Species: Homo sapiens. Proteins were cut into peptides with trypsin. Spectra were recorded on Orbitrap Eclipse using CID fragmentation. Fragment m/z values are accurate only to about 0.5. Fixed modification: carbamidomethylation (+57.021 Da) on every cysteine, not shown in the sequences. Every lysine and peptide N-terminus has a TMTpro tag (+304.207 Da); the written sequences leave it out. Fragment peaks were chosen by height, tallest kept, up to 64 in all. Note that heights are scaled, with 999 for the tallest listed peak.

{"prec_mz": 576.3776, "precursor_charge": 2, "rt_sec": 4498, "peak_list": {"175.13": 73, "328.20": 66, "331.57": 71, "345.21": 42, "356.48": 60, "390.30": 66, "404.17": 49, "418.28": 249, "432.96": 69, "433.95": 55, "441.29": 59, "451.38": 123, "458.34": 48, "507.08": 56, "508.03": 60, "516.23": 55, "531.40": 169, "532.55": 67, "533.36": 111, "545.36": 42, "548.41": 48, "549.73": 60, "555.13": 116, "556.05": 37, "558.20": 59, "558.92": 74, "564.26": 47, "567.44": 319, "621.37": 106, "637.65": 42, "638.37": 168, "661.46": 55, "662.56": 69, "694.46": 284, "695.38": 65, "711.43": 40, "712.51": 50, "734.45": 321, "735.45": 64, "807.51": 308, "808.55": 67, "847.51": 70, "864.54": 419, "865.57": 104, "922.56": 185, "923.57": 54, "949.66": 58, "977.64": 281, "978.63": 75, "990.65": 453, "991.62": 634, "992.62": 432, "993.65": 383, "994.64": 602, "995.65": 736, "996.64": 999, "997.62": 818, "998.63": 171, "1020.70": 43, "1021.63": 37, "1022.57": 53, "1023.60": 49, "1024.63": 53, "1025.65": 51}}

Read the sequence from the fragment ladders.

Given a precursor m/z of 576.3776 and a charge of 2+, the neutral mass equals 1150.741 Da.

The y-ion series, read from the C-terminus, with a start of 19.018 (water plus a proton):
y1 175.13: +156.11 = R
y3 345.21: +170.08 = a gap consistent with A + V, or G + L/I
y4 458.34: +113.13 = L/I
y5 621.37: +163.03 = Y
y6 734.45: +113.08 = L/I
Whole peptide (MH+) minus the last y ion: 417.30 = L/I with the terminal +304.21

b series, read from the N-terminus, starting from a proton (1.007):
b1 418.28: +417.27 = L/I with the terminal +304.21
b2 531.40: +113.12 = L/I
b3 694.46: +163.06 = Y
b4 807.51: +113.05 = L/I
b5 864.54: +57.03 = G
b6 977.64: +113.10 = L/I
Gap between the last b ion and the whole peptide (MH+, less water): 156.10 = R

Matched peptide: LLYLGIR. Calculated mass: 1150.740 Da. These steps cannot tell L from I.

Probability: 99%
Peak labels: 175.13 y1; 328.20 y3-NH3; 345.21 y3; 390.30 a1; 418.28 b1; 441.29 y4-NH3; 458.34 y4; 531.40 b2; 532.55 b2 isotope; 567.44 p-H2O++; 621.37 y5; 694.46 b3; 695.38 b3 isotope; 734.45 y6; 735.45 y6 isotope; 807.51 b4; 808.55 b4 isotope; 864.54 b5; 865.57 b5 isotope; 949.66 a6; 977.64 b6; 978.63 b6 isotope